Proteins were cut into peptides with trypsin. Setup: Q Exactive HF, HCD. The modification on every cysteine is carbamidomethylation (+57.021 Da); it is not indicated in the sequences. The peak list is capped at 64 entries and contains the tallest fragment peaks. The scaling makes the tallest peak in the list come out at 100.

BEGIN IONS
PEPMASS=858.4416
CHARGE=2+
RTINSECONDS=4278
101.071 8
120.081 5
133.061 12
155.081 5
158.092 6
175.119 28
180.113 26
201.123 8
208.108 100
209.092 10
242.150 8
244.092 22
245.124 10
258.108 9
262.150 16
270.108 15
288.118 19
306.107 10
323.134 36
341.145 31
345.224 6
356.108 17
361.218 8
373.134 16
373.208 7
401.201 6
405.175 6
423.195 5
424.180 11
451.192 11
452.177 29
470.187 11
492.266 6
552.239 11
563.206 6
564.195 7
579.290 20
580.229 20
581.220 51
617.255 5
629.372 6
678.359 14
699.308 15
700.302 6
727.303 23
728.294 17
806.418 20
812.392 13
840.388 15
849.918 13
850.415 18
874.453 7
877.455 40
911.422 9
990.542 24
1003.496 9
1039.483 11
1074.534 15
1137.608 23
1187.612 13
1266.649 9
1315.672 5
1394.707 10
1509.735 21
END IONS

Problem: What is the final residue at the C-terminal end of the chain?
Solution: Residue: arginine (R).

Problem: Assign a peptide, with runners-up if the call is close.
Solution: ATDIQLAENMGINGLR (99%)

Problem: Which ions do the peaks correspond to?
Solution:
* 175.119 = y1
* 345.224 = y3
* 629.372 = y6
* 874.453 = y8
* 1003.496 = y9
* 1074.534 = y10
* 1187.612 = y11
* 1315.672 = y12
* 288.118 = b3
* 401.201 = b4
* 158.092 = y1-NH3
* 155.081 = b2-H2O
* 270.108 = b3-H2O
* 373.208 = a4
* 849.918 = precursor-NH3^2+
* 101.071 = immonium Q
* 850.415 = precursor-NH3^2+ isotope

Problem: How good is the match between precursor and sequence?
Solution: A theoretical m/z of 858.4409 puts the error at +0.8 ppm.

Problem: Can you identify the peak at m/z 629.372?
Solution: m/z 629.372 = y6; the last 6 residues (GINGLR), charge 1+.

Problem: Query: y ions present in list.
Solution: y1, y3, y6, y8, y9, y10, y11 and y12.

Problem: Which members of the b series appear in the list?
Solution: b3 and b4.